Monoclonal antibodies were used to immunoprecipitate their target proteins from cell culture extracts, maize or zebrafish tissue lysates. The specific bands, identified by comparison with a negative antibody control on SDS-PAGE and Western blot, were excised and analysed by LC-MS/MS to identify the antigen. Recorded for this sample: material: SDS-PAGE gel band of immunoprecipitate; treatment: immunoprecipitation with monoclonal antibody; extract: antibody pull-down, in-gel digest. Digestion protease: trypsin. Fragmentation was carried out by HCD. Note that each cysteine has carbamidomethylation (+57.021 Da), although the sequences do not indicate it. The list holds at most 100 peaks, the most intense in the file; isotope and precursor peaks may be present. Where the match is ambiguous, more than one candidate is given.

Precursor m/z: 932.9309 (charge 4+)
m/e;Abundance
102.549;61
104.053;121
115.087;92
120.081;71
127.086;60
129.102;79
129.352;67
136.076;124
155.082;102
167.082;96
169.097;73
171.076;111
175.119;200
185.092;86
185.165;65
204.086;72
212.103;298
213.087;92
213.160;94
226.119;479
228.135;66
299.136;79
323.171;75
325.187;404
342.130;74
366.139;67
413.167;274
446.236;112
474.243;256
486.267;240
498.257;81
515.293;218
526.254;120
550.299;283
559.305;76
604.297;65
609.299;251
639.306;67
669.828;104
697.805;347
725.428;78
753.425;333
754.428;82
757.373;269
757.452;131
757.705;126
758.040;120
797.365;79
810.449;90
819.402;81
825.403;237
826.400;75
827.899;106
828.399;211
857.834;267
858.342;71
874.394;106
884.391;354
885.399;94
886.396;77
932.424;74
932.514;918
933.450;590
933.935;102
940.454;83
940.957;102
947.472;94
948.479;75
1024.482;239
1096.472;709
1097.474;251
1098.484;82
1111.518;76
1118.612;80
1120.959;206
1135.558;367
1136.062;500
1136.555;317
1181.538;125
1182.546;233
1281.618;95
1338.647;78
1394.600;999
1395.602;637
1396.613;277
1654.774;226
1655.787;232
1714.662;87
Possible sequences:
1) VRTEPGIGPEGNMSTGAPQPNLMPSNPDSGMYSPSR (90%)
Modifications: none; Molecular formula: C155H246N46O55S3; Error: -2.2 ppm; Source protein: AT-rich interactive domain-containing protein 1A (ARID1A, O14497); Location: 1288-1323; Organism: Homo sapiens; Measured neutral mass: 3727.694 Da
Annotation: 104.053 Imm-M | 120.081 b2-NH3^2 | 136.076 Imm-Y | 175.119 y1 | 226.119 internal GAP | 228.135 internal GIG | 299.136 internal PSN | 323.171 internal PQP | 325.187 internal PNL | 446.236 y4 | 486.267 b4 | 550.299 internal PQPNL | 609.299 y5 | 669.828 b13^2 | 697.805 y13^2 | 725.428 a7 | 753.425 b7 | 754.428 b7 M+1 | 797.365 y7 | 810.449 b8 | 827.899 b17^2 | 828.399 b17^2 M+1 | 884.391 y8 | 885.399 y8 M+1 | 886.396 y8 M+2 | 940.454 b19^2 | 940.957 b19^2 M+1 | 1096.472 y10 | 1097.474 y10 M+1 | 1098.484 y10 M+2 | 1338.647 b13 | 1394.600 y13 | 1395.602 y13 M+1 | 1396.613 y13 M+2 | 1654.774 b17 | 1655.787 b17 M+1